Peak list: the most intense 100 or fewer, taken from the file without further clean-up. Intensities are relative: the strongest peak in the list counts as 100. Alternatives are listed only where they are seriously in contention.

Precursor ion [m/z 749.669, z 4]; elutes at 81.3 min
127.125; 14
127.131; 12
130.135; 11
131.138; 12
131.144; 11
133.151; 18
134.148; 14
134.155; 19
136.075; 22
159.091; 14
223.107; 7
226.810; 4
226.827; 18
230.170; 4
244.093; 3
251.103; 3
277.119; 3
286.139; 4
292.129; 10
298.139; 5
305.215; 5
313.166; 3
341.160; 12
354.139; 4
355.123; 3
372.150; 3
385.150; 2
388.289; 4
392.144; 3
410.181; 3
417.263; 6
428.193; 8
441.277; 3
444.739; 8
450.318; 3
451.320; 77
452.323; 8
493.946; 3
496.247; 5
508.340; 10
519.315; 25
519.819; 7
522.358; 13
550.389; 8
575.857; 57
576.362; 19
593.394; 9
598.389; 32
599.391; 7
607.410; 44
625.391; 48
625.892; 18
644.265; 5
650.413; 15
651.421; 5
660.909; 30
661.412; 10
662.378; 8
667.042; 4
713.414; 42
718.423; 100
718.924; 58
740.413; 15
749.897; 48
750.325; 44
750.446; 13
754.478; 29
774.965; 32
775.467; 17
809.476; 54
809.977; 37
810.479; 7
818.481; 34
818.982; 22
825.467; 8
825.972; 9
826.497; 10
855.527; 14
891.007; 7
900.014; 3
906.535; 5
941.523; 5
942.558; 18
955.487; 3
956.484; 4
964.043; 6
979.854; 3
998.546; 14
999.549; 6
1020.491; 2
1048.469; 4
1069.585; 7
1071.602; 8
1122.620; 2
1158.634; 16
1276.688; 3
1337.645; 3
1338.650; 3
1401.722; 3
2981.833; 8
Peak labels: y1+ +K(tmtpro) 451.32 | y2+ +F 598.39 | y3+ +D 713.41 | y4+ +I 826.50 | y5+ +D 941.52 | y6+ +G 998.55 | y7+ +A 1069.59 | b5++ 519.32 | b6++ +I 575.86 | b7++ +V 625.39 | b8++ +A 660.91 | b9++ +D 718.42 | b10++ +L 774.97 | b11++ +S 818.48 | b12++ +Y 900.01 | b13++ +Q 964.04 | y4-NH3+ 809.48 | b12-H2O++ 891.01 | int. SY-CO 223.11 | int. GGE 244.09 | int. SY 251.10 | int. VAD 286.14 | int. YQ 292.13 | int. QAGD 372.15 | Y immonium 136.08 | tag ion 305.22 | reporter 127.13 | reporter 127.13 | reporter 130.14 | reporter 131.14 | reporter 131.14 | reporter 133.15 | reporter 134.15 | reporter 134.16 | y1+ M+1 452.32 | b5++ M+1 519.82 | b6++ M+1 576.36 | y2+ M+1 599.39 | b7++ M+1 625.89 | b8++ M+1 661.41 | b9++ M+1 718.92 | b10++ M+1 775.47 | y4-NH3+ M+1 810.48 | b11++ M+1 818.98 | y6+ M+1 999.55
Shortlist:
1. (tmtpro)-K(tmtpro)GGGEIVADLSYQAGDIDFK(tmtpro) - 99%
Modified residues: a TMTpro tag on the N-terminus, a TMTpro tag on K1 and a TMTpro tag on K20; Intensity explained: 63%; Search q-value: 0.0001; Order not shown by the fragments: K1-E5

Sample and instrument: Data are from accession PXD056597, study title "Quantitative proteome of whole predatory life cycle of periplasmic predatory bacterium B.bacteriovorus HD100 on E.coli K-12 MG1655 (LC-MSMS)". The sample derives from Bdellovibrio bacteriovorus HD100. Sample conditions: strain: HD100 and K-12 MG1655; material: cell pellet; genotype: wild type; medium: Ca/HEPES buffer. The proteins had been digested by trypsin. The spectra were recorded on Orbitrap Fusion Lumos.